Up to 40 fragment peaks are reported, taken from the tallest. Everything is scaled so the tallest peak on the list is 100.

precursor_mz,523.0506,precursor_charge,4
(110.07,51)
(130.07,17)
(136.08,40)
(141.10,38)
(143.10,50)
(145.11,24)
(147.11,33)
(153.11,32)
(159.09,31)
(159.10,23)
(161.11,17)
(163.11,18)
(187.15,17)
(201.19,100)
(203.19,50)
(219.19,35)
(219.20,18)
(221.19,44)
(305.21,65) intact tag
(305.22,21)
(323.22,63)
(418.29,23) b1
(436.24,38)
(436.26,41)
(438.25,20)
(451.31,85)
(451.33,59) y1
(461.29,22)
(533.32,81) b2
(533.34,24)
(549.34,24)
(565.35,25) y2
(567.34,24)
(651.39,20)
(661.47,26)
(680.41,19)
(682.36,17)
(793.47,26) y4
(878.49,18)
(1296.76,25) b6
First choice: [+304.2054]-LDFPSK[+304.2054]PMNK[+304.2054] (0.90)
Modifications: an iTRAQ 8-plex tag on the N-terminus, an iTRAQ 8-plex tag on K6 and an iTRAQ 8-plex tag on K10
Elemental formula: C74[13C]21H157N22[15N]3O24S
Theoretical neutral mass: 2088.2170 Da
Bond coverage: 5 of 9
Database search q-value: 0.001
Measured neutral mass: 2088.173 Da
Order not fixed by the main ion series: F3-K6, P7-M8

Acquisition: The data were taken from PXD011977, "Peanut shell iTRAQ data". Species sampled: Arachis hypogaea. Experimental condition: run type: fraction series; material: shell; extract: high-pH reversed-phase peptide fraction; itraq channels: mixed treatment conditions. The protease here was trypsin. For these measurements the instrument was TripleTOF 5600.